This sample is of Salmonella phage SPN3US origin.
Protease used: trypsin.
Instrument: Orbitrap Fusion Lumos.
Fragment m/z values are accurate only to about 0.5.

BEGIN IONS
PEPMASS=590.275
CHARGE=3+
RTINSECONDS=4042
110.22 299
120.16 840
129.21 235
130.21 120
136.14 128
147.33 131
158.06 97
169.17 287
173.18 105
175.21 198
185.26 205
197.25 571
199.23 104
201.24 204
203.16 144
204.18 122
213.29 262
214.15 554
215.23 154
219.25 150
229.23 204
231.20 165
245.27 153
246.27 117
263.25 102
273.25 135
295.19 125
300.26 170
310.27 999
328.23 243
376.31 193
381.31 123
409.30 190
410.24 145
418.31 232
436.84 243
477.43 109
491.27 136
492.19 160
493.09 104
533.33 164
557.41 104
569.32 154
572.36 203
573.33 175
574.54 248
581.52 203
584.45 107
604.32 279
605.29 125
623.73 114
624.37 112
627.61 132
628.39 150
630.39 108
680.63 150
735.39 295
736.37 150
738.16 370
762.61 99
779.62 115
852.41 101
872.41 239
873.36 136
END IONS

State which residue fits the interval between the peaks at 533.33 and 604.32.
Subtraction gives 70.99, which matches the residue mass of alanine (A) (71.04).

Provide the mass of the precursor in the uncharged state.
The calculation (m/z − 1.00728) × 3 returns 1767.803 Da.

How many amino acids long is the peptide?
Length: 15 residues.

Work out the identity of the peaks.
| m/z | ion |
|---|---|
| 110.22 | imm. H |
| 120.16 | imm. F |
| 175.21 | y1 |
| 295.19 | b2 |
| 418.31 | y4 |
| 436.84 | y8++ |
| 533.33 | y5 |
| 574.54 | y10++ or b9-H2O++ |
| 584.45 | precursor-H2O+++ |
| 604.32 | y6 |
| 605.29 | y6 isotope |
| 680.63 | y12++ |
| 735.39 | y7 |
| 736.37 | y7 isotope |
| 738.16 | y13++ |
| 762.61 | b13++ |
| 872.41 | y8 |
| 873.36 | y8 isotope |

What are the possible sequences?
FM[Oxidation]DLVFQHMADTAAR - 99%

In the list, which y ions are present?
y1, y4, y5, y6, y7, y8, y12 and y13.

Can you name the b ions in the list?
b2 and b13.

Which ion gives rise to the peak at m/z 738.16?
At m/z 738.16: y13++, corresponding to the last 13 residues (DLVFQHMADTAAR), charge 2+.

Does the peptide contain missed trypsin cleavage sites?
There are none.